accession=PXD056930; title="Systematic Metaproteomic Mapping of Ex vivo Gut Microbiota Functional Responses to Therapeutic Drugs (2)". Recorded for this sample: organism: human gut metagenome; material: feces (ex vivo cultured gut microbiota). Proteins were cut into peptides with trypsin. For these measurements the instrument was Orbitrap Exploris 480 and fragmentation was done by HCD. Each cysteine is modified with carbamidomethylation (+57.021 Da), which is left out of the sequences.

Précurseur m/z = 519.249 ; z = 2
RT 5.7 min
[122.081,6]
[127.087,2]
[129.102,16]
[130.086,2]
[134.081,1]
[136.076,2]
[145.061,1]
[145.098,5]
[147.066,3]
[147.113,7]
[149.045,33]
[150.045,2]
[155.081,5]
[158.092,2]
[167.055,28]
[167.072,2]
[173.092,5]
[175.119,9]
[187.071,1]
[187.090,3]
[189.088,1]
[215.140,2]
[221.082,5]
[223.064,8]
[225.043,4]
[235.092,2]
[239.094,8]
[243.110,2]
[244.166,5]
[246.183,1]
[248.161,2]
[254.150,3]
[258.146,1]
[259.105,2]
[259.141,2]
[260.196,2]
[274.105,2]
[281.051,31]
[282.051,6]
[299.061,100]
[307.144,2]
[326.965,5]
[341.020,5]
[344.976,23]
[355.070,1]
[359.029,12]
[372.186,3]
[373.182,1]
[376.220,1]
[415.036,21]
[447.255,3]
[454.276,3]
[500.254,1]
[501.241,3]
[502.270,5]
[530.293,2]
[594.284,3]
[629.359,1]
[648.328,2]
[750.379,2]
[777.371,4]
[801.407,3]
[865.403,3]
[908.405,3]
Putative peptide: ATDGVM(ox)AQTK
Conf.: 90%
Modifications: oxidation on M6; Elemental formula: C41H72N12O17S; Monoisotopic mass: 1036.4859 Da; Explained intensity: 14%; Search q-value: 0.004; Measured neutral mass: 1036.483 Da; Cleavage: one end was not made by the enzyme; Order taken from the database: A1-T2, G4-V5
Identified fragments: y1-H2O 129.102 | y1 147.113 | a2 145.098 | b2-H2O 155.081 | b2 173.092 | y5 594.284 | y4 447.255 | y8 865.403 | y8-CH4SO 801.407 | y1-NH3 130.086 | y7 750.379 | y5-CH4SO 530.293 | y2 248.161 | y6-CH4SO 629.359 | y3 376.220